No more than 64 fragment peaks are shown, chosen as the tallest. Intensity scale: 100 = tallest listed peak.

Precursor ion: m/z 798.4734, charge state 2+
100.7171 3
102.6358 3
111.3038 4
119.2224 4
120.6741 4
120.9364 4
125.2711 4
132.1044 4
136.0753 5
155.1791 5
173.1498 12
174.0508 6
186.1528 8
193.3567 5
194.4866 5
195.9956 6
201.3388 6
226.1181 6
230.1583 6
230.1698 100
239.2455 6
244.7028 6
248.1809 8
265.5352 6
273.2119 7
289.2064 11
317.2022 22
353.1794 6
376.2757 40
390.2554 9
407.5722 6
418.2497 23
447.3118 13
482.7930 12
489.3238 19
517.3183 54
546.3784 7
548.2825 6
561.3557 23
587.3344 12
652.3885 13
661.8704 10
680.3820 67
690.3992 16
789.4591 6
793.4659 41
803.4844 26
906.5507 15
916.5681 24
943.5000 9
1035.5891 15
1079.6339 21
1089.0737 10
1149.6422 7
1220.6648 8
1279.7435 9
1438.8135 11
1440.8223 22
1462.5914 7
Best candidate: (+229.16)-STVYIIENAK(+229.16) - secure, 99%
Molecular formula: C67[13C]8H124N14[15N]2O21 | Theoretical neutral mass: 1594.9336 Da | Protein: Phospholipid-transporting ATPase (ATP11C, A0A8C0NXS3) | Taxon: Canis lupus | Observed mass: 1594.932 Da
Ion assignments: 136.08 imm Y; 230.17 whole tag; 289.21 a1; 317.20 b1; 376.28 y1; 390.26 a2; 418.25 b2; 447.31 y2; 489.32 a3; 517.32 b3; 561.36 y3; 652.39 a4; 680.38 b4; 690.40 y4; 793.47 b5; 803.48 y5; 906.55 b6; 916.57 y6; 1035.59 b7; 1079.63 y7; 1149.64 b8; 1220.66 b9; 1279.74 y9

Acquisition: The sample comes from Canis lupus familiaris. Experimental condition: strain: MDCK-II. The enzyme used for digestion was trypsin. The data come from Orbitrap Fusion Lumos.